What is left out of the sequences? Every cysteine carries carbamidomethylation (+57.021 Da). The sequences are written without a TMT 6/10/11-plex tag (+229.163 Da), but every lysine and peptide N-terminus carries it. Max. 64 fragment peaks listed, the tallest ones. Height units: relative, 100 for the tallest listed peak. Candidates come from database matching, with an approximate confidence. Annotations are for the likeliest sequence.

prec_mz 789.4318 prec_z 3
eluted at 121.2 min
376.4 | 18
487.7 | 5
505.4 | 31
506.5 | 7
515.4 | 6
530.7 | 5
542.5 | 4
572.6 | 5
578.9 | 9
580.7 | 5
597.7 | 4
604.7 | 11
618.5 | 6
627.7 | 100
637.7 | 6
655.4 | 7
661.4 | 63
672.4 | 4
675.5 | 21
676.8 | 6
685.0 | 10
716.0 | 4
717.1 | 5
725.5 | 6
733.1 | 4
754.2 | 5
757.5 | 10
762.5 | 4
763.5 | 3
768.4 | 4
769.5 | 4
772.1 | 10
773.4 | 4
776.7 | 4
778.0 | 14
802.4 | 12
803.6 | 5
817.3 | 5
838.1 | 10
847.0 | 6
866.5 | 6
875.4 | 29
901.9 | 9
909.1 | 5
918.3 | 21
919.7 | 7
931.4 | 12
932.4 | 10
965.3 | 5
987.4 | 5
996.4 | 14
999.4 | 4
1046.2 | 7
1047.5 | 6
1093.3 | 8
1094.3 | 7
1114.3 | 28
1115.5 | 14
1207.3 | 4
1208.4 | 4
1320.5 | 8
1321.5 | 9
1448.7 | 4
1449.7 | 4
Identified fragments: y1 (376.4), y2 (505.4), y2 iso1 (506.5), b3 (542.5), b8++ (604.7), y3 (618.5), b4 (655.4), y4 (675.5), b10-H2O++ (716.0), y5-NH3 (773.4), b5 (802.4), b5 iso1 (803.6), b13++ (875.4), y6 (918.3), b14++ (931.4), b15++ (996.4), b9 (1320.5), b10 (1448.7)
First choice: AIQIM[Oxidation]YQNLQQDGLEK, 0.99
Calculated mass: 2365.2717 Da; Precursor mass error: +0.8 ppm; Explained intensity: 32%; Precursor neutral mass: 2365.274 Da; Residues the ladder does not order: A1-Q3, Y6-N8, Q11-D12

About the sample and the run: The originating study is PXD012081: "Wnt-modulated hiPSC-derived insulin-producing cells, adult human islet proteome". organism=Homo sapiens. The sample: run type: fraction series; material: hiPSC-derived pancreatic endocrine cells and adult pancreatic islets (mixed in TMT pool); extract: basic pH reversed-phase peptide fraction. Protease used: trypsin. The measurements used Orbitrap Fusion as the mass spectrometer and CID for fragmentation. Low-resolution MS/MS; allow 0.5 m/z on fragment masses.